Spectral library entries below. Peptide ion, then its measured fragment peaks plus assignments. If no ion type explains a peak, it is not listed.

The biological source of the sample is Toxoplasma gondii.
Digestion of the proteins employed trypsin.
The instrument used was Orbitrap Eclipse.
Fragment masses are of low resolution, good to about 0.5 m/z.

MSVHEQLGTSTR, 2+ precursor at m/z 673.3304
110.09 (24.5) imm(H)
175.13 (17.9) y1
219.14 (8.0) b2
300.17 (7.4) b3-18
427.24 (12.2) a4
455.26 (17.7) b4
515.03 (100.0) y9^2
521.34 (27.6) y5
522.32 (5.9) y5+i
556.34 (7.8) a5
564.57 (17.8) y10^2
584.33 (13.6) b5
607.74 (9.0) y11^2
634.44 (19.7) y6
664.61 (27.6) precursor-18^2
762.52 (31.7) y7
763.49 (14.4) y7+i
891.55 (50.5) y8
892.55 (15.9) y8+i
1028.66 (22.3) y9
1029.61 (11.5) y9+i
Certainty: 99%